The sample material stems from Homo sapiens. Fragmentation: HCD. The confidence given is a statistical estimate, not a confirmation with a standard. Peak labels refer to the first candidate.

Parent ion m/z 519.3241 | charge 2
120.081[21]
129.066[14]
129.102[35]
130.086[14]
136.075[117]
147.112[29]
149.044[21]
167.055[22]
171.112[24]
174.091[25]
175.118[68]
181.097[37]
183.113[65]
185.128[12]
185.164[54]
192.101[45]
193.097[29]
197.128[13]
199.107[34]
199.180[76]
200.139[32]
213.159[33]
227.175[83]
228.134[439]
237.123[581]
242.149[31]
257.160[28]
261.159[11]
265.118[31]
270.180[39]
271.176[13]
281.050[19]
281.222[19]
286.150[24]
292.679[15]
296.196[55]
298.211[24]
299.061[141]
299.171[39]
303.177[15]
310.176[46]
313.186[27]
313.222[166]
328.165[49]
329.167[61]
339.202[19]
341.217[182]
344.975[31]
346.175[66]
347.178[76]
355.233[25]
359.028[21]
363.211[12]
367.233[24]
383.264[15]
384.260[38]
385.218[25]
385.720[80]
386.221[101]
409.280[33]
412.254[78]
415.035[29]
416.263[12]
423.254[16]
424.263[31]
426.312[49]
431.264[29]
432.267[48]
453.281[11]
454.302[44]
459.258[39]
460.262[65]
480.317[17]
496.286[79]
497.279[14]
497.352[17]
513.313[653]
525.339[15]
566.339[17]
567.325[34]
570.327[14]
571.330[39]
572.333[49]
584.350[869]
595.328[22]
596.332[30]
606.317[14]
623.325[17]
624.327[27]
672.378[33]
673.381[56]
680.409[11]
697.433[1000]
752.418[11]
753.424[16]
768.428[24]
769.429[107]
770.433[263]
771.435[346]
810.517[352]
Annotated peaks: y1 +R = 175.118, y2 +Q = 303.177, y3 +L = 416.263, y4 +P = 513.313, y5 +A = 584.350, y5(2+) = 292.679, y6 +L = 697.433, y7 +I = 810.517, b2 +AG = 129.066, b3 +V = 228.134, b4 +I = 341.217, b5 +L = 454.302, b6 +A = 525.339, y2-NH3 = 286.150, y4-NH3 = 496.286, y5-NH3 = 567.325, y6-NH3 = 680.409, a3 = 200.139, a4 = 313.222, internal-LA = 185.128, internal-VI-CO = 185.164, internal-IL-CO = 199.180, internal-VI = 213.159, internal-IL = 227.175, internal-LQ = 242.149, internal-GVI = 270.180, internal-ILA = 298.211, internal-PLQ = 339.202, internal-GVIL = 383.264
First choice: AGVILAPLQR (99%)
Elemental formula: C47H84N14O12 | Calculated mass: 1036.6393 Da | Error: -5.5 ppm | Protein's organism: Homo sapiens | Observed mass: 1036.634 Da